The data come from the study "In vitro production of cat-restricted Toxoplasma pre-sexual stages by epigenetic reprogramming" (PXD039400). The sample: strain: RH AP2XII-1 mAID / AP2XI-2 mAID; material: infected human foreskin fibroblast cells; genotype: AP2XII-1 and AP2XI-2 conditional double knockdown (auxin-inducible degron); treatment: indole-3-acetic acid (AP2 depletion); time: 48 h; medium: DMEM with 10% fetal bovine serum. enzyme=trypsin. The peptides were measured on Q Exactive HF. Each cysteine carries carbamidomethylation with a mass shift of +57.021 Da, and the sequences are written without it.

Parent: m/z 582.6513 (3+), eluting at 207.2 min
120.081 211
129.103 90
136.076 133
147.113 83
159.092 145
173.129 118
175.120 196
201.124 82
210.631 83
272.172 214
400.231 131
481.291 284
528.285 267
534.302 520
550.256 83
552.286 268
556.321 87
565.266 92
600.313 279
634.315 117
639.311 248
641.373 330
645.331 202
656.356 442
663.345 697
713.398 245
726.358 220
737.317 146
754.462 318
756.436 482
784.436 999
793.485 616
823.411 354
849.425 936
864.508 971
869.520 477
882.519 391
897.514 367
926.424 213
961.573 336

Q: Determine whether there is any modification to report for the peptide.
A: No, there is none to report.

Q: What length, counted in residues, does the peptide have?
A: Length: 14 residues.

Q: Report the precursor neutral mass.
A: With 1.00728 as the proton mass, (m/z − 1.00728) × 3 = 1744.932 Da.

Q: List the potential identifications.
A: RVQSELAIWEYVPR
ID confidence: 99%
Also possible: none

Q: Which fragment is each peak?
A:
- 136.076: immonium Y
- 159.092: immonium W
- 175.120: y1
- 272.172: y2
- 534.302: y4
- 600.313: b5
- 645.331: y5-18
- 663.345: y5
- 713.398: b6
- 756.436: a7
- 784.436: b7
- 849.425: y6
- 869.520: a8
- 897.514: b8

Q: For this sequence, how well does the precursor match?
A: The theoretical value, m/z 582.6493, yields a relative error of +3.4 ppm.

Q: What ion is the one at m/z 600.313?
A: m/z 600.313 is due to b5, that is, the first 5 residues (RVQSE), charge 1+.